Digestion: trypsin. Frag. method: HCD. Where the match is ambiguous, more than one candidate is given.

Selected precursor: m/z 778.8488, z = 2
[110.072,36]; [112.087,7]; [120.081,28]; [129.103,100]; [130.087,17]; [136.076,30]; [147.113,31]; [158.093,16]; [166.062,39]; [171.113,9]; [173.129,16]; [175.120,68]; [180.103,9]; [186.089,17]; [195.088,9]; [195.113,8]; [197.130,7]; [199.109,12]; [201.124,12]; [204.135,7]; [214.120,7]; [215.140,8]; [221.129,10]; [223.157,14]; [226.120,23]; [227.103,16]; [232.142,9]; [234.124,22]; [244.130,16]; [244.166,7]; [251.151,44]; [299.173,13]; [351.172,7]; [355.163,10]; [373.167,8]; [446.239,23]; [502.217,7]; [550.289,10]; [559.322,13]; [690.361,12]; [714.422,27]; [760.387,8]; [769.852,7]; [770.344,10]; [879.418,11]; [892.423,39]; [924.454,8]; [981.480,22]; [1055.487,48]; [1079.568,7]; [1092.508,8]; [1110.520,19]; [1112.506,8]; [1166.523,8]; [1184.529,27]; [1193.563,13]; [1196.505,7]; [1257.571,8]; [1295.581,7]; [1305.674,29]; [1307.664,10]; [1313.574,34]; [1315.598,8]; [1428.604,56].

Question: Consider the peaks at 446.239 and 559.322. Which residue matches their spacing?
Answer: Gap: 113.083 | Match: leucine or isoleucine (L/I) | Residue mass: 113.084

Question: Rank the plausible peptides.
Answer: KDEEYDSMLGVDR
Probability: 99%

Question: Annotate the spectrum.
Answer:
* 112.09 = imm(R-NH3)
* 136.08 = imm(Y)
* 158.09 = y1-NH3
* 171.11 = int. LG
* 175.12 = y1
* 226.12 = b2-H2O
* 227.10 = b2-NH3
* 244.13 = b2
* 355.16 = b3-H2O
* 446.24 = y4
* 502.22 = b4
* 559.32 = y5
* 690.36 = y6
* 769.85 = parent-H2O^2+
* 770.34 = parent-NH3^2+
* 892.42 = y8
* 1055.49 = y9
* 1166.52 = y10-H2O
* 1184.53 = y10
* 1313.57 = y11
* 1428.60 = y12

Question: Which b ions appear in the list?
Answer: b2 and b4.

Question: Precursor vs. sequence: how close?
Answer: Error +0.4 ppm vs. calculated m/z 778.8485.

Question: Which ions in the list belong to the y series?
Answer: y1, y4, y5, y6, y8, y9, y10, y11 and y12.

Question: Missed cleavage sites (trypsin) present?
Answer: The enzyme failed to cut after K1, giving a count of 1.